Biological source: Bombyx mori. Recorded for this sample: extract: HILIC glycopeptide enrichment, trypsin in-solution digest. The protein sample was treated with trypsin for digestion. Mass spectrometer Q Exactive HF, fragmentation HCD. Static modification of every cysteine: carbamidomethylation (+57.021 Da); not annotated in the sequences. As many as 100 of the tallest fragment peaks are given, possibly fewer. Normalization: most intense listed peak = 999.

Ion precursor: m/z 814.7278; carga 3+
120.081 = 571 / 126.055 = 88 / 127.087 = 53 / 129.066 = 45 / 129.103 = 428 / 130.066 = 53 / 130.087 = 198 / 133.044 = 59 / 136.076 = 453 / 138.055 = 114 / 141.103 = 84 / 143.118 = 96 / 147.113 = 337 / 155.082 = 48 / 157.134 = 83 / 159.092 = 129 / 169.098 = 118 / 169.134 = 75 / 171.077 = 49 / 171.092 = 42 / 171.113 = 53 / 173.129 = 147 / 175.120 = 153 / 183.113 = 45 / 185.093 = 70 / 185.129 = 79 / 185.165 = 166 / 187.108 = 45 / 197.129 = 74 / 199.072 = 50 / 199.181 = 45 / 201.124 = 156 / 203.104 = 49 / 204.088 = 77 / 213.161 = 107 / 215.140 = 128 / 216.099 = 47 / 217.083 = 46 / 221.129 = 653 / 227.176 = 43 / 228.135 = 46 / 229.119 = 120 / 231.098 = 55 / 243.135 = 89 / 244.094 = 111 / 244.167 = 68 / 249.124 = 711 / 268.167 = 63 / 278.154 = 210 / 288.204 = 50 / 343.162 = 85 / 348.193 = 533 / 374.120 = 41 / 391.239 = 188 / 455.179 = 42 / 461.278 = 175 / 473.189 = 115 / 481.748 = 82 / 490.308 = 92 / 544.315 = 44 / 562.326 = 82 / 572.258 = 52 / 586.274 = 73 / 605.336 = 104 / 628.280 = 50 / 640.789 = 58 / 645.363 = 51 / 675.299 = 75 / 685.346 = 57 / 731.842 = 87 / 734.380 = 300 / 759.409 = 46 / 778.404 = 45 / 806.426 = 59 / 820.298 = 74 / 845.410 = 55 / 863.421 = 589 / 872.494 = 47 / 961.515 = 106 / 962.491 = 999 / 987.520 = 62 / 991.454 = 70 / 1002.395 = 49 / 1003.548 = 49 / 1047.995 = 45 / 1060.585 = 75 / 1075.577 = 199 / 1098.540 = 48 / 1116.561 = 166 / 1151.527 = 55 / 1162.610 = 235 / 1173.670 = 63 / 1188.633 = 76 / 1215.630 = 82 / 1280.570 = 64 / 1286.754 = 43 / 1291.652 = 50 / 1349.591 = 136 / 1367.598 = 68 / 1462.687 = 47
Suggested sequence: TFVITTDSDGNESIVEEDVLMK
Certainty: 0.99
Calculated monoisotopic mass: 2441.1520 Da | Precursor mass error: +3.9 ppm | Share of listed intensity explained: 67% | Cleavages seen: 16 of 21 | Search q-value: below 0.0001 | From protein: Fibroin heavy chain (FIBH, P05790) | Protein's organism: Bombyx mori | Observed mass: 2441.162 Da
Annotated peaks:
147.113  y1
278.154  y2
391.239  y3
490.308  y4
605.336  y5
734.380  y6
863.421  y7
962.491  y8
481.748  y8(2+)
1075.577  y9
1162.610  y10
1291.652  y11
991.454  y18(2+)
1047.995  y19(2+)
249.124  b2
348.193  b3
461.278  b4
562.326  b5
778.404  b7
1151.527  b11
1280.570  b12
1367.598  b13
129.103  y1-H2O
130.087  y1-NH3
845.410  y7-H2O
544.315  b5-H2O
645.363  b6-H2O
1349.591  b13-H2O
221.129  a2
173.129  int. SI-CO
183.113  int. SI-H2O
185.093  int. TT-H2O
185.165  int. VI-CO
197.129  int. IT-H2O
199.072  int. TD-H2O
201.124  int. SI
203.104  int. TT
213.161  int. VI
215.140  int. IT
217.083  int. TD
229.119  int. VE
374.120  int. EED
473.189  int. VEED
120.081  imm F
Looks chimeric with: NEVLLVNIGSLSTGGR, 2+, precursor 814.96. Ions: y1 175.120, b2 244.094, b3 343.162, y10 961.515, y11 1060.585, y12 1173.670, y13 1286.754